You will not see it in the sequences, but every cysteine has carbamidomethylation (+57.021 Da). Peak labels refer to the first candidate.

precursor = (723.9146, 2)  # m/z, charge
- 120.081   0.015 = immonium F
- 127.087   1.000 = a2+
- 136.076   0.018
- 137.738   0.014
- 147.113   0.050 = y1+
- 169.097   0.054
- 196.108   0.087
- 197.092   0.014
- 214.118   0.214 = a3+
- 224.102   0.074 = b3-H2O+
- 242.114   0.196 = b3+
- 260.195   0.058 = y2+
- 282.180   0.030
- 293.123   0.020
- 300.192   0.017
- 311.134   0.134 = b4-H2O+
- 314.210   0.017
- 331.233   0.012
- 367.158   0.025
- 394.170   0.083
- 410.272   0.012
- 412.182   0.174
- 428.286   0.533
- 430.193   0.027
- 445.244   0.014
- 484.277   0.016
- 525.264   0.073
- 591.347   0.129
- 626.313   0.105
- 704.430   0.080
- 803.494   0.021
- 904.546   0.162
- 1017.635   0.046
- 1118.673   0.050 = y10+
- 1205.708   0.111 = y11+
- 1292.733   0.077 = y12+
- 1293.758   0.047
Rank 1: GPSSSSAFLKPKIK (0.90)
Mass error: -6.6 ppm
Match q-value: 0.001
Source protein: RNA polymerase II-associated protein (BJF96_g9972, A0A2J8DS90)
Protein positions: 142-155
Measured neutral mass: 1445.815 Da
Order taken from the database: G1-P2, S5-K12

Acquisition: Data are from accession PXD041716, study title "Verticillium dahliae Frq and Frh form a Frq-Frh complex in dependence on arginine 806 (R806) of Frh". The sample is from Verticillium dahliae JR2. The protease used was trypsin. Instrument: Q Exactive HF. Processing: isotope clusters collapsed and converted to charge 1; other peaks left as measured.